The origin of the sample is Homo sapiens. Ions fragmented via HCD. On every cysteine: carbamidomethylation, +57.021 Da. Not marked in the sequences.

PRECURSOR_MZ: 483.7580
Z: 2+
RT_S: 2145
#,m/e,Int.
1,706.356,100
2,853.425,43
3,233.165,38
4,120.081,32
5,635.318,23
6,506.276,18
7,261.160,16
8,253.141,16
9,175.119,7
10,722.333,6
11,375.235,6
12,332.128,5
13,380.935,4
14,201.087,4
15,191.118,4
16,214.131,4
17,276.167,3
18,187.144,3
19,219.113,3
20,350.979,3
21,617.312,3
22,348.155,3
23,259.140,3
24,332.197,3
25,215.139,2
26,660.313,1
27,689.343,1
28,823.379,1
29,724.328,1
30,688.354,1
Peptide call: IFAEMVTR (very strong, 99%)
PTMs: none
Mass error: +1.0 ppm
Residues the ladder does not order: none
Peaks accounted for: 120.081 (imm. F); 175.119 (y1); 191.118 (int. FA-CO); 201.087 (int. AE); 219.113 (int. FA); 233.165 (a2); 259.140 (y2-NH3); 261.160 (b2); 276.167 (y2); 332.128 (int. AEM); 332.197 (b3); 348.155 (int. FAE); 375.235 (y3); 506.276 (y4); 617.312 (y5-H2O); 635.318 (y5); 706.356 (y6); 853.425 (y7)